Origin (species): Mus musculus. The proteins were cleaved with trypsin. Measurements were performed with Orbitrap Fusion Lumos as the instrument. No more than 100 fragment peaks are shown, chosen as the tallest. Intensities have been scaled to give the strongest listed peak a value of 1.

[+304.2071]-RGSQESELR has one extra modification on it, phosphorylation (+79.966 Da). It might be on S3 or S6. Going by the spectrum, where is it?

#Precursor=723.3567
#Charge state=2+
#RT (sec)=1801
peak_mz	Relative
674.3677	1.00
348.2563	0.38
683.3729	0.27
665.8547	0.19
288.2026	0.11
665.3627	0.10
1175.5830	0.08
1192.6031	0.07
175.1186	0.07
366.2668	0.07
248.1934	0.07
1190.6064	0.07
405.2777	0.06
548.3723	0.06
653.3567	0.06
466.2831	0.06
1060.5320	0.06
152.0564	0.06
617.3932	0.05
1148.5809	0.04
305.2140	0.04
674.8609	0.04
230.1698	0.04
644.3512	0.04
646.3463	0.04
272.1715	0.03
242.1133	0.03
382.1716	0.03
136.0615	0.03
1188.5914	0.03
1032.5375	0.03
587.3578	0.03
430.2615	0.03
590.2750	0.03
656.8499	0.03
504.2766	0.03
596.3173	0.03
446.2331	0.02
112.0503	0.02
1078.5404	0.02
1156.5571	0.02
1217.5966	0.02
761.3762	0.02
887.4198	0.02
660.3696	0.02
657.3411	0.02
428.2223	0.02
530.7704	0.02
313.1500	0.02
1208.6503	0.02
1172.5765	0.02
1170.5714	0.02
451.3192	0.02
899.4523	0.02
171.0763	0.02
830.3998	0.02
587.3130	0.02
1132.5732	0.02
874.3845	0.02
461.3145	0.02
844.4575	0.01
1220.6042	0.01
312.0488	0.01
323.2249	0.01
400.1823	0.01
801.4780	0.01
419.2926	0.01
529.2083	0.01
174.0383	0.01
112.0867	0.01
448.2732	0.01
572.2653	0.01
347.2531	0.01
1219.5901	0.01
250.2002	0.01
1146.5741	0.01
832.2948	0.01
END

Assigned site S3: [+304.2071]-RGS[+79.9663]QESELR. Evidence: y4 at 504.2766 and y6 at 761.3762. Fits S3. Does not fit S6.

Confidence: 99%
Fragment assignments: parent-H3PO4++ (674.37), y2 (288.20), y1 (175.12), b7-H3PO4 (1060.53), whole tag (305.21), b3-H3PO4 (587.36), y4 (504.28), y6 (761.38), y8-H3PO4 (887.42), a3 (657.34), b7-H3PO4++ (530.77), y7-H3PO4 (830.40), b8-H3PO4++ (587.31), b1 (461.31), b5-H3PO4 (844.46), immonium R-NH3 (112.09)